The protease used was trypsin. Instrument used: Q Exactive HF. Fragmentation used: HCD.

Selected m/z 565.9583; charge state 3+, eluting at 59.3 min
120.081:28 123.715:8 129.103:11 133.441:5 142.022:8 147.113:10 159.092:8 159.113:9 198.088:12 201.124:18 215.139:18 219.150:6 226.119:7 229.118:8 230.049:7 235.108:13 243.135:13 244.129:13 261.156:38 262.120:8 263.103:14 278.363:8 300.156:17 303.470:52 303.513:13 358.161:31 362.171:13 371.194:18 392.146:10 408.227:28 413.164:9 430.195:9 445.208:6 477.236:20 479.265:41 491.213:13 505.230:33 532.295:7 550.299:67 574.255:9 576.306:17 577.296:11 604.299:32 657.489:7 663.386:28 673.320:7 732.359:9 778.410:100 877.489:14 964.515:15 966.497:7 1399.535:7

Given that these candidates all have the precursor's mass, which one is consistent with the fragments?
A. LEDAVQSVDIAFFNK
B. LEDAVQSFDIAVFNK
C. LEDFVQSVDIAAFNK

C = LEDFVQSVDIAAFNK. Count the b and y ions that match: 5 for A, 5 for B and 14 for C.

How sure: 99%
Assignments:
778.41,y7
550.30,y5
479.27,y4
261.16,y2
505.23,b4
604.30,b5
358.16,b3
408.23,y3
120.08,immonium F
663.39,y6
477.24,a4
201.12,internal DI-28
371.19,internal DIAA
215.14,a2
300.16,internal DIA
576.31,a5
964.52,y9
263.10,internal DF
877.49,y8
244.13,y2-17
362.17,internal DFV
243.14,b2
235.11,internal DF-28
491.21,internal EDFV
129.10,y1-18
147.11,y1
392.15,internal EDF
732.36,b6
430.20,internal QSVD
229.12,internal DI
262.12,internal FN